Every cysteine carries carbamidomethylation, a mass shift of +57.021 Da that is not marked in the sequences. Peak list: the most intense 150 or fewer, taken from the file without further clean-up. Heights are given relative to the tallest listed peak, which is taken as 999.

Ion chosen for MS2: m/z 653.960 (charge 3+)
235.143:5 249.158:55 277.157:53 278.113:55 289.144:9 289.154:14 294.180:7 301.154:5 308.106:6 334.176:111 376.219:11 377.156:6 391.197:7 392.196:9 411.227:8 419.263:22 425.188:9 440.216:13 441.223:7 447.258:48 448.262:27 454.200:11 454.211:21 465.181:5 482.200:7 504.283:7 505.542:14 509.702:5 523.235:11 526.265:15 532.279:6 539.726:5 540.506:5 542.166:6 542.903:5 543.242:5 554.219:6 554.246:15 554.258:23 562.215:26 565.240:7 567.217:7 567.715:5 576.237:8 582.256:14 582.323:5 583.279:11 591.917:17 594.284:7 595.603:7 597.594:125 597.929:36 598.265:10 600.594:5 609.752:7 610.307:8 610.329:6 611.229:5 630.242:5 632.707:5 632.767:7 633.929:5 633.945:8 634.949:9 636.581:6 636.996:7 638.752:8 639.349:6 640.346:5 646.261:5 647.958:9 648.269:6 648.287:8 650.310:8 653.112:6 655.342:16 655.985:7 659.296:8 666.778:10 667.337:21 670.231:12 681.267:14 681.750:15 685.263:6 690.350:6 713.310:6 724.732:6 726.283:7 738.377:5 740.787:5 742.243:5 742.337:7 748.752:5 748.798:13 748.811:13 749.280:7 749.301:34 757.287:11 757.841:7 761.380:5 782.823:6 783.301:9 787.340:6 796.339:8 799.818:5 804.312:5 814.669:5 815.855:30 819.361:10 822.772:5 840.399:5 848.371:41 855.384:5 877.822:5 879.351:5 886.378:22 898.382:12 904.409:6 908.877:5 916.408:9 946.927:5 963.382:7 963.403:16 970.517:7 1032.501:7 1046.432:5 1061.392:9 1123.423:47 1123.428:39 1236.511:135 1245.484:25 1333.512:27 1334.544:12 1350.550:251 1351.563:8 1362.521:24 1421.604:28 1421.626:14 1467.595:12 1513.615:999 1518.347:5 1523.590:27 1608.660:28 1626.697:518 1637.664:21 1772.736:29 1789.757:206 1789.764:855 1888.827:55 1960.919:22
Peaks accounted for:
* 294.18 = y(2) +FK
* 454.21 = y(3) +C
* 848.37 = y(6) +HEQ
* 963.40 = y(7) +D
* 482.20 = y(7)^2
* 1123.43 = y(8) +C
* 562.22 = y(8)^2
* 1236.51 = y(9) +I
* 1350.55 = y(10) +N
* 1513.62 = y(11) +Y
* 1626.70 = y(12) +I
* 542.90 = y(12)^3
* 1789.76 = y(13) +Y
* 1888.83 = y(14) +V
* 334.18 = b(3) +AVY
* 447.26 = b(4) +I
* 277.16 = y(2)-NH3
* 565.24 = y(4)-NH3
* 609.75 = y(9)-H2O^2
* 666.78 = y(10)-H2O^2
* 748.80 = y(11)-NH3^2
* 1772.74 = y(13)-NH3
* 886.38 = y(13)-H2O^2
* 898.38 = b(14)-H2O^2
* 419.26 = a(4)
* 647.96 = precursor-H2O^3
* 278.11 = internal YN
* 308.11 = internal CF
* 376.22 = internal VYI
* 391.20 = internal IYN
* 440.22 = internal YIY
* 504.28 = internal IYNI
* 542.17 = internal CDHE
* 554.26 = internal YIYN
* 441.22 = internal YIY iso1
* 448.26 = b(4) iso1
* 543.24 = y(12)^3 iso1
* 648.29 = precursor-H2O^3 iso1
* 1351.56 = y(10) iso1
Peptide: AVYIYNICDHEQCFK (99%)
Modified residues: only the fixed ones; Molecular formula: C87H126N22O26S2; Explained intensity: 70%; Observed mass: 1958.858 Da; Stretches of unproven order: H10-Q12, F14-K15

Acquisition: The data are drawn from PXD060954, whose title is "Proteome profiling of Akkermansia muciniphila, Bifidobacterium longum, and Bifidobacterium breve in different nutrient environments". The sample was obtained from Akkermansia muciniphila ATCC BAA-835. Experimental condition: strain: ATCC BAA-835; treatment: monoculture; medium: BHI base medium; material: cell pellet; time: 24 h. Enzyme: trypsin. Data acquired on timsTOF Pro.